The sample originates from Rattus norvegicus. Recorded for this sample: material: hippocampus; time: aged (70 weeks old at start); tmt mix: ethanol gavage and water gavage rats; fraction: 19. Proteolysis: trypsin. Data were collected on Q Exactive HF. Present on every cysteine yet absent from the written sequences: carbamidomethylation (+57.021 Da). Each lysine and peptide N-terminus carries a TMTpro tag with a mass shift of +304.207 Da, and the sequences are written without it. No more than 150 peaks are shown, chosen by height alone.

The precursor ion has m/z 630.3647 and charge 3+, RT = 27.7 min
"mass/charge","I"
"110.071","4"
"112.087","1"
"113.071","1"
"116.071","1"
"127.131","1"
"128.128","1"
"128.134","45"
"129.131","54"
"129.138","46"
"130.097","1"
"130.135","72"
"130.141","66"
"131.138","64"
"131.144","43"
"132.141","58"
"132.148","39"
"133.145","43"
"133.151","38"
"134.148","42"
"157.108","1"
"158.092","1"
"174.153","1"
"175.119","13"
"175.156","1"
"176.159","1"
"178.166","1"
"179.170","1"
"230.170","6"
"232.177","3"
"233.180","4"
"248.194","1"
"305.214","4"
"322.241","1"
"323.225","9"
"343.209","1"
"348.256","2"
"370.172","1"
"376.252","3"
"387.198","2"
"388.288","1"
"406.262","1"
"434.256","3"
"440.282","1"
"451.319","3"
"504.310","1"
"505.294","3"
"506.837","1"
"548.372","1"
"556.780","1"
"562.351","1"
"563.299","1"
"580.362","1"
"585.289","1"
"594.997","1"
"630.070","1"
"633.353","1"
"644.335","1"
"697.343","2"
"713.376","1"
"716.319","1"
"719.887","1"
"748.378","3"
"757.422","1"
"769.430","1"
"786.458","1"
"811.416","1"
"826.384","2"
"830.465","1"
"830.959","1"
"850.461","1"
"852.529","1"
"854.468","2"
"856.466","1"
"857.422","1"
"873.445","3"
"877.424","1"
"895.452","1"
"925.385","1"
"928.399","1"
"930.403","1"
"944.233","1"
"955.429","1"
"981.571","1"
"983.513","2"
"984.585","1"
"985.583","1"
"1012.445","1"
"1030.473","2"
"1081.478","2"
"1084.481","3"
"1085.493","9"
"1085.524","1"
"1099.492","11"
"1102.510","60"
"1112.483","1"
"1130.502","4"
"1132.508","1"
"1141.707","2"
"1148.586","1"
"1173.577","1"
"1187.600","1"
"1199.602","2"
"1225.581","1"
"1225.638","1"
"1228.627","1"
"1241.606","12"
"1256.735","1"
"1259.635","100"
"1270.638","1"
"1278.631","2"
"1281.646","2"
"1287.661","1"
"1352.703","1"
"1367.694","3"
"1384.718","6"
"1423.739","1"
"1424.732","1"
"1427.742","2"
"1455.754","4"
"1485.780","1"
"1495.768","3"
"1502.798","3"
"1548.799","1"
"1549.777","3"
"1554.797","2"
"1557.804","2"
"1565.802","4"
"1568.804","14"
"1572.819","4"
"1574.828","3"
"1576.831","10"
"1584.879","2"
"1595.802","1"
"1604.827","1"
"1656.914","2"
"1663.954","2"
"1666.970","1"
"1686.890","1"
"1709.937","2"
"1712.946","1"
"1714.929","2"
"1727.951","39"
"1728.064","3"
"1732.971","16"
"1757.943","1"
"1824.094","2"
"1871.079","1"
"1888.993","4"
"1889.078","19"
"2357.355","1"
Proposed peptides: {"AQEDEKEK": "probable, 90%"}
Modified residues: only the fixed ones
Elemental formula: C63[13C]21H140N14[15N]6O27
Theoretical neutral mass: 1888.0723 Da
Matched intensity: 59%
Measured neutral mass: 1888.072 Da
Order not fixed by the main ion series: none
Assignments: 130.135 is reporter, 130.141 is reporter, 131.138 is reporter, 132.141 is reporter, 129.131 is reporter, 129.138 is reporter, 128.134 is reporter, 133.145 is reporter, 131.144 is reporter, 134.148 is reporter, 132.148 is reporter, 133.151 is reporter, 1889.078 is precursor, 305.214 is cleaved tag, 451.319 is y1, 748.378 is b4, 376.252 is b1, 1141.707 is y4, 348.256 is a1, 580.362 is y2, 877.424 is b5, 128.128 is reporter, 1256.735 is y5, 757.422 is y7++, 719.887 is b7++, 633.353 is b3, 504.310 is b2, 127.131 is reporter, 506.837 is y3++, 562.351 is y2-H2O